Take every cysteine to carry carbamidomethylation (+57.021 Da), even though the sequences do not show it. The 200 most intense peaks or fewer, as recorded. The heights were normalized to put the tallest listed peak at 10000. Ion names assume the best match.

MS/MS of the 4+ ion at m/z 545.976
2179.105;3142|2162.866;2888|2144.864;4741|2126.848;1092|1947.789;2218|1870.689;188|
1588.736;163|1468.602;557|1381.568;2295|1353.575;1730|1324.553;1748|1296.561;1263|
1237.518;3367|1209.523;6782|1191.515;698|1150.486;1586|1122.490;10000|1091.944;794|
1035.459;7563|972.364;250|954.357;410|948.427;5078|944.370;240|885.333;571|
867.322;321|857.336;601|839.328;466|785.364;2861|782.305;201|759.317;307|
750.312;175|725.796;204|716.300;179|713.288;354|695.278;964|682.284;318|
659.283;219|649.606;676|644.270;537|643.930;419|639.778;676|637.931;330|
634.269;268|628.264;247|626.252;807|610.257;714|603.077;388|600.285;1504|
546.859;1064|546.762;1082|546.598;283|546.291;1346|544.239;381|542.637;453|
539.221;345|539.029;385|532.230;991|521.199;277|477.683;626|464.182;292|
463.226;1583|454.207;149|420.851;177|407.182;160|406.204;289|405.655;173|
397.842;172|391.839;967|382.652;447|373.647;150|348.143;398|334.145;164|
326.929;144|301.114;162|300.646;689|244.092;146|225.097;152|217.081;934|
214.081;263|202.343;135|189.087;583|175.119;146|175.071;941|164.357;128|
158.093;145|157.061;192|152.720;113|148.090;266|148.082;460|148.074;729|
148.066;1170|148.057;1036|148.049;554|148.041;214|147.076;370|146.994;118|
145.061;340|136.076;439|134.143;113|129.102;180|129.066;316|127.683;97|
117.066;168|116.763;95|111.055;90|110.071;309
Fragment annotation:
  175.119 y_1
  406.204 y_4
  463.226 y_5
  600.285 y_6
  300.646 y_6^2
  785.364 y_8
  948.427 y_9
  532.230 y_10^2
  1150.486 y_11
  1237.518 y_12
  1324.553 y_13
  1381.568 y_14
  1468.602 y_15
  217.081 b_2
  539.221 b_5
  626.252 b_6
  713.288 b_7
  857.336 b_9
  944.370 b_10
  158.093 y_1-17
  610.257 y_12-18^2
  682.284 y_14-18^2
  725.796 y_15-18^2
  1947.789 y_20-17
  695.278 b_7-18
  348.143 b_7-18^2
  782.305 b_8-18
  839.328 b_9-18
  189.087 a_2
  110.071 imm. H
  136.076 imm. Y
ID: SEQHGSSSGSSSS[+27.9949]YGQHGSGSR (likely, 65%); alternatively SEQHGSSSGSSS[+27.9949]SYGQHGSGSR (unlikely, 10%); alternatively SEQHGSSSGS[+27.9949]SSSYGQHGSGSR (unlikely, 5%)
Too few site-determining ions to place the modification firmly.
Protein: Hornerin (HRNR, Q86YZ3)
Protein positions: 970-991
Organism: Homo sapiens

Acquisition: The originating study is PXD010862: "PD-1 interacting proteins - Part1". Organism(s): Mus musculus. The sample: material: CD4+ effector T cells; extract: Strep-Tactin affinity purification of PD-1 complexes. The proteins underwent trypsin digestion. The mass spectrometer used for acquisition was Orbitrap Fusion Lumos. Note that fragments of known charge are reported as if singly charged.